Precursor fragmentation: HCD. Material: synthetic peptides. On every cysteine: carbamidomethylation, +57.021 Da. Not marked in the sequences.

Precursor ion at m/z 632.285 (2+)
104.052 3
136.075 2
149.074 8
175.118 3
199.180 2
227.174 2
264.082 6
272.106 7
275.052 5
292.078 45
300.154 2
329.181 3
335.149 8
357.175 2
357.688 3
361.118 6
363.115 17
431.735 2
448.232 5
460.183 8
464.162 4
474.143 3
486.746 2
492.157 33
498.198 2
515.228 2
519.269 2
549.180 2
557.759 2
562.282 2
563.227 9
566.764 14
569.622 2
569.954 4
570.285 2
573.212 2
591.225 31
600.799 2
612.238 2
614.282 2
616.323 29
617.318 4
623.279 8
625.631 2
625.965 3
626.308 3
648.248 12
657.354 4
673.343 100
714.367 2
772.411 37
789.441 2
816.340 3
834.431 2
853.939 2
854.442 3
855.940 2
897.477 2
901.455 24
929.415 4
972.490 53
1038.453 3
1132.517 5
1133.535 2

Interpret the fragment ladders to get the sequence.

Given a precursor m/z of 632.285 and a charge of 2+, the neutral mass equals 1262.555 Da.

y series | from C-terminus | start H2O + H+ (19.018):
y1 175.118: +156.100 = R
y2 335.149: +160.031 = C(+57.02)
y3 448.232: +113.083 = L/I
y4 519.269: +71.037 = A
y5 616.323: +97.054 = P
y6 673.343: +57.020 = G
y7 772.411: +99.068 = V
y8 901.455: +129.044 = E
y9 972.490: +71.035 = A
y10 1132.517: +160.027 = C(+57.02)
Interval from the last y ion to the full peptide (MH+): 131.05 = M

b series, read from the N-terminus, starting from a proton (1.007):
b2 292.078: +291.071 = possibly C(+57.02) + M (order not shown)
b3 363.115: +71.037 = A
b4 492.157: +129.042 = E
b5 591.225: +99.068 = V
b6 648.248: +57.023 = G
b8 816.340: +168.092 = possibly A + P (order not shown)
b9 929.415: +113.075 = L/I
From the final b ion to the full peptide (MH+, water subtracted): 316.14 = possibly C(+57.02) + R (order not shown)

So the match is MCAEVGPALCR, and its mass works out to 1262.557 Da. The steps do not tell L from I, so the letters chosen there are not shown by the ladders.

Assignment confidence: 0.99
Peak identities:
| m/z | ion |
|---|---|
| 104.052 | immonium M |
| 175.118 | y(1) |
| 264.082 | a(2) |
| 292.078 | b(2) |
| 300.154 | y(5)-NH3++ |
| 335.149 | y(2) |
| 357.175 | int AEVG |
| 361.118 | int CAE |
| 363.115 | b(3) |
| 448.232 | y(3) |
| 460.183 | int CAEV |
| 464.162 | a(4) |
| 474.143 | b(4)-H2O |
| 486.746 | y(9)++ |
| 492.157 | b(4) |
| 519.269 | y(4) |
| 557.759 | y(10)-H2O++ |
| 563.227 | a(5) |
| 566.764 | y(10)++ |
| 573.212 | b(5)-H2O |
| 591.225 | b(5) |
| 616.323 | y(5) |
| 623.279 | parent-H2O++ |
| 648.248 | b(6) |
| 673.343 | y(6) |
| 772.411 | y(7) |
| 816.340 | b(8) |
| 901.455 | y(8) |
| 929.415 | b(9) |
| 972.490 | y(9) |
| 1132.517 | y(10) |